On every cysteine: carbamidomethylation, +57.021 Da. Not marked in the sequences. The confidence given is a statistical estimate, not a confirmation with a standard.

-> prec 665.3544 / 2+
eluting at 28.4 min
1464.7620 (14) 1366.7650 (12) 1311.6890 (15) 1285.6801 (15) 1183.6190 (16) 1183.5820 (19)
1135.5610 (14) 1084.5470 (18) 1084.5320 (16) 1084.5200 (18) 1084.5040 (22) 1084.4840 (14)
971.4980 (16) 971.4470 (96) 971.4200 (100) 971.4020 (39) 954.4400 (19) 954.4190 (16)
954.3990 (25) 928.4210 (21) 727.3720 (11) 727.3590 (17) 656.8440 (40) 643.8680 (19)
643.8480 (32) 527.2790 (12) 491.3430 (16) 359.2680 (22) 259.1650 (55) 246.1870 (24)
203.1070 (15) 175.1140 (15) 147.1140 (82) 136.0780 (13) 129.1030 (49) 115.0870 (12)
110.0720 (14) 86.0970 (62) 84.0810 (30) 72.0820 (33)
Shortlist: unidentified

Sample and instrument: This one is from Streptomyces globisporus. Streptomyces isolates from the rhizosphere of wild medicinal plants are screened for novel bioactive compounds, with shotgun proteomics used to support discovery and characterization. Isolates were grown in ISP-4 broth for three days and their intracellular proteins were profiled. Sample conditions: material: mycelium; setting: rhizosphere isolate of wild medicinal plants; medium: ISP-4 broth; time: 3 days growth; extract: intracellular proteins, tryptic digest. Proteins were digested with trypsin. Instrument = TripleTOF 5600.